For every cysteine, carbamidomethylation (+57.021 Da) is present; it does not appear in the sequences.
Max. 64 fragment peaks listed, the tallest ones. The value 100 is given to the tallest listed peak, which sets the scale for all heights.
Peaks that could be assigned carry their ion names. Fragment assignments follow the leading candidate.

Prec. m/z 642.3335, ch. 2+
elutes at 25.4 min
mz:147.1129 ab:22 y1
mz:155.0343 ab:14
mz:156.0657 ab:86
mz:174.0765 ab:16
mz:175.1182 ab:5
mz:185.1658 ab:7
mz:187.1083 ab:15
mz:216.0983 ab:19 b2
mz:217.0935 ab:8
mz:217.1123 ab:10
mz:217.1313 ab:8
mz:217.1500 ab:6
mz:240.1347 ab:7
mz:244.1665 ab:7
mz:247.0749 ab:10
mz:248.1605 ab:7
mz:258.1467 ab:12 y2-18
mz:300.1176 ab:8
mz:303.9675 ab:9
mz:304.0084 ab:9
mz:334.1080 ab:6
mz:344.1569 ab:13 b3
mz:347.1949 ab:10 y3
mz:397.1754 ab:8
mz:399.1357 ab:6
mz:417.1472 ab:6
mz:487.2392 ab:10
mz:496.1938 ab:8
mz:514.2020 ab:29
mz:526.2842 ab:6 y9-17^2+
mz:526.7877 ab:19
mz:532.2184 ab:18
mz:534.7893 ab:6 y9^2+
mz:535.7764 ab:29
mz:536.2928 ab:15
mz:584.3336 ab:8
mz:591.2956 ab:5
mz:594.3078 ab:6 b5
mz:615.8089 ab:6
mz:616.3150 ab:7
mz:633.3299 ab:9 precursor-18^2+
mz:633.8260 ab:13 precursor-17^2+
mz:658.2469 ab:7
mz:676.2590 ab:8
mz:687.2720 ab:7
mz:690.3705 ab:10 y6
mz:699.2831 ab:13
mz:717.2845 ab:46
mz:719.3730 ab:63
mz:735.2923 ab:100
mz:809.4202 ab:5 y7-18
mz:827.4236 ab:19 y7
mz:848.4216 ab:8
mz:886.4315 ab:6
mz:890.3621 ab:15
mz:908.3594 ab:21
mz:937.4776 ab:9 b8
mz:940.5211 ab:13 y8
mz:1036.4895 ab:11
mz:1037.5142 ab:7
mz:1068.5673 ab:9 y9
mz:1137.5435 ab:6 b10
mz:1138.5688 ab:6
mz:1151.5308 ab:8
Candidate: SQQLHTLEAEK (confidence 99%)
Monoisotopic mass: 1282.6517 Da
Precursor error: +0.6 ppm
Matched intensity: 20%
Backbone bonds with an ion: 6 of 10
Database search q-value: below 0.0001
Taxon: Bos taurus
Neutral mass: 1282.652 Da
Another precursor seems to contribute: MDSTEPPYSQK, charge 2, m/z 641.79; its peaks: b2 247.07, b3 334.11, y6 719.37, y7 848.42, y10 1151.53

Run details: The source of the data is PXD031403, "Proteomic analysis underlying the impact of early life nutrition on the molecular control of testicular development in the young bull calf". Species: Bos taurus. Sample details: material: testes parenchyma. For digestion, trypsin was used. MS instrument: Q Exactive | fragmentation: HCD.